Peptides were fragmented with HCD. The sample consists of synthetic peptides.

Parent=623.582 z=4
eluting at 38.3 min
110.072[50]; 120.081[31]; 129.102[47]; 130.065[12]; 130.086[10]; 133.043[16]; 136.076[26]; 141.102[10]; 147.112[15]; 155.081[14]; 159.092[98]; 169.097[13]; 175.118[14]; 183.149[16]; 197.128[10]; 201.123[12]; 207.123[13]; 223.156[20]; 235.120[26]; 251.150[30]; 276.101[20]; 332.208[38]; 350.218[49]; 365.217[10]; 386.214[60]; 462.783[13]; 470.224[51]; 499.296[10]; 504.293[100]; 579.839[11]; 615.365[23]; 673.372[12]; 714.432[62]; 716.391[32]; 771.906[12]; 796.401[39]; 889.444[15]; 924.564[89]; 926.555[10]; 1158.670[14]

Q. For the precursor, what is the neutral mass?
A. Taking the proton mass 1.00728 off the m/z and then multiplying by 4 gives 2490.299 Da.

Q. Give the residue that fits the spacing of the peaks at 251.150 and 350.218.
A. The spacing of 99.068 matches valine (V), whose residue mass is 99.068.

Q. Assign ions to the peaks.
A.
y1 175.118
y4 386.214
y5 499.296
y9 924.564
y9^2 462.783
y11 1158.670
y11^2 579.839
y12^2 615.365
y14^2 716.391
y15^2 796.401
b2 251.150
b3 350.218
b5 504.293
b7 714.432
b16^2 889.444
b3-18 332.208
a2 223.156
internal AP-28 141.102
internal PG 155.081
internal AP 169.097
internal VP 197.128
internal LS 201.123
internal PH-28 207.123
internal PH 235.120
internal PGPL 365.217
Imm-H 110.072
Imm-C(cam) 133.043
Imm-W 159.092

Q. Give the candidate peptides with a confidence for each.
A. HIVPGPLWC[+57.0215]SDAPHPLSKIPGGR (prob. 99%)

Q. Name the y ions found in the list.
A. y1, y4, y5, y9, y11, y12, y14 and y15.